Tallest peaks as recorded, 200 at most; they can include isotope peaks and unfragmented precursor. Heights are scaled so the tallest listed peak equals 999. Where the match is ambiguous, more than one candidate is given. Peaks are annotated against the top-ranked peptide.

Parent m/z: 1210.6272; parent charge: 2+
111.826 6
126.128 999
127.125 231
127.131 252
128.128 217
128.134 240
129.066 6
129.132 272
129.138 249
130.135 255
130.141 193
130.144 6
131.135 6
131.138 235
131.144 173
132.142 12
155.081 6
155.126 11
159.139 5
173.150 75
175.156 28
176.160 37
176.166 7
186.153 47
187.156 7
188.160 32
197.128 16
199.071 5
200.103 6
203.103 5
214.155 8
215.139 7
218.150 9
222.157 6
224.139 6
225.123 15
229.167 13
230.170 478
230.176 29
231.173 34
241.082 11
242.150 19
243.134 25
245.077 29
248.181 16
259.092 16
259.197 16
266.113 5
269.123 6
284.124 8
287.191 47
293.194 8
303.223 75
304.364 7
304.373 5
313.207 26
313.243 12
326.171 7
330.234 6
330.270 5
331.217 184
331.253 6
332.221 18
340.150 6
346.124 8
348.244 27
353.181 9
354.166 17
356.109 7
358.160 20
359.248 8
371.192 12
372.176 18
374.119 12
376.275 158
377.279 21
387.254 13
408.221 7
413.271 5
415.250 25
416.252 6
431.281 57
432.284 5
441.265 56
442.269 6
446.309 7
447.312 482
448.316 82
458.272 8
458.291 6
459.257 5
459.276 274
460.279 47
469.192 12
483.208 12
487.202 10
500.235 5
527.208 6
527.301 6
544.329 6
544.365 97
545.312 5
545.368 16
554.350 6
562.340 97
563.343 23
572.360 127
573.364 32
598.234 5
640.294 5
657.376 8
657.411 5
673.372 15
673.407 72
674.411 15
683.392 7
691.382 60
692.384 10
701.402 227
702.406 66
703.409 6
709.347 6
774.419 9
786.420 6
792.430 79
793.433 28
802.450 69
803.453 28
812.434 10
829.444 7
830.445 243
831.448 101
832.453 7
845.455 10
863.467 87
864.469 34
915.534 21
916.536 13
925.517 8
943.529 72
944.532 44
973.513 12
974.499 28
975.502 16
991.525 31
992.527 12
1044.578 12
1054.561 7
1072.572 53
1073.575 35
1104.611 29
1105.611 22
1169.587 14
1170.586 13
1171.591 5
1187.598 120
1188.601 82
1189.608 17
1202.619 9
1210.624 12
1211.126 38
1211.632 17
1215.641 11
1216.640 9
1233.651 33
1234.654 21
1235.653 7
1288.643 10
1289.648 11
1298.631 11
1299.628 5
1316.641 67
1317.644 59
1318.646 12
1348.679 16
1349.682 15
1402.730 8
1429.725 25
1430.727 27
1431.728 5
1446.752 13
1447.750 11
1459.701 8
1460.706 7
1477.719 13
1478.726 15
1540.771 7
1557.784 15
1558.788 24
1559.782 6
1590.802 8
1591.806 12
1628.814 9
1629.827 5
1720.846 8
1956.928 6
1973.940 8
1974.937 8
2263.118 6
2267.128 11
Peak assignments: y1 376.275; y2 447.312; y3 562.340; y4 691.382; y5 792.430; y6 863.467; y7 991.525; y8 1104.611; y9 1233.651; y10 1348.679; y11 1477.719; y12 1590.802; b1 331.217; b2 459.276; b3 572.360; b4 701.402; b5 830.445; b6 943.529; b7 1072.572; b8 1187.598; b9 1316.641; b10 1429.725; b11 1557.784; b12 1628.814; b15 1973.940; y1-NH3 359.248; y3-H2O 544.329; y3-NH3 545.312; y4-H2O 673.372; y5-H2O 774.419; y6-H2O 845.455; y7-H2O 973.513; y7-NH3 974.499; y9-H2O 1215.641; y11-H2O 1459.701; b2-H2O 441.265; b3-H2O 554.350; b4-H2O 683.392; b5-H2O 812.434; b6-H2O 925.517; b7-H2O 1054.561; b8-H2O 1169.587; b9-H2O 1298.631; b11-NH3 1540.771; b15-NH3 1956.928; a1 303.223; a2 431.281; a3 544.365; a4 673.407; a5 802.450; a6 915.534; a7 1044.578; a9 1288.643; parent 2+ 1210.624; internal-QA 200.103; internal-QL-CO 214.155; internal-LE-CO 215.139; internal-LE-H2O 225.123; internal-EE-H2O 241.082; internal-QL 242.150; internal-LE 243.134; internal-ED 245.077; internal-EE 259.092; internal-LED-H2O 340.150; internal-TED 346.124; internal-QLE-H2O 353.181; internal-LEE-H2O 354.166; internal-EDE-H2O 356.109; internal-LED 358.160; internal-QLE 371.192; internal-LEE 372.176; internal-EDE 374.119; internal-ELED 487.202; internal-QLEE 500.235; tag ion 230.170; tag reporter 126.128; tag reporter 127.125; tag reporter 127.131; tag reporter 128.128; tag reporter 128.134; tag reporter 129.132; tag reporter 129.138; tag reporter 130.135; tag reporter 130.141; tag reporter 130.144; tag reporter 131.135; tag reporter 131.138; tag reporter 131.144; tag reporter isotope 132.142; tag ion isotope 231.173; b1 isotope 332.221; y1 isotope 377.279; a2 isotope 432.284; b2-H2O isotope 442.269; y2 isotope 448.316; b2 isotope 460.279; a3 isotope 545.368; y3 isotope 563.343; b3 isotope 573.364; a4 isotope 674.411; y4 isotope 692.384; b4 isotope 702.406; b4 2nd isotope 703.409; y5 isotope 793.433; a5 isotope 803.453; b5 isotope 831.448; b5 2nd isotope 832.453; y6 isotope 864.469; a6 isotope 916.536; b6 isotope 944.532; y7-NH3 isotope 975.502; y7 isotope 992.527; b7 isotope 1073.575; y8 isotope 1105.611; b8-H2O isotope 1170.586; b8-H2O 2nd isotope 1171.591; b8 isotope 1188.601; b8 2nd isotope 1189.608; y9-H2O isotope 1216.640; y9 isotope 1234.654; y9 2nd isotope 1235.653; a9 isotope 1289.648; b9-H2O isotope 1299.628; b9 isotope 1317.644; b9 2nd isotope 1318.646; y10 isotope 1349.682; b10 isotope 1430.727; b10 2nd isotope 1431.728; y11-H2O isotope 1460.706; y11 isotope 1478.726; b11 isotope 1558.788; b11 2nd isotope 1559.782; y12 isotope 1591.806; b12 isotope 1629.827; b15 isotope 1974.937
Sequence: (tmt)-TQLEELEDELQATEDAK(tmt)
Probability correct: 0.99
Modified residues: a TMT 6/10/11-plex tag on the N-terminus and a TMT 6/10/11-plex tag on K17
Elemental formula: C97[13C]8H172N22[15N]2O40
Precursor mass error: +1.1 ppm
Bond coverage: 16 of 16
Neutral mass: 2419.240 Da
Order not shown by the fragments: none

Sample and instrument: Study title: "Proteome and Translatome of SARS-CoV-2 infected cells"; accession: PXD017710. Organism of origin: Homo sapiens. Sample details: run type: fraction series; material: cells; fraction: 1. Proteolysis: trypsin. Run on Q Exactive HF, fragmented with HCD.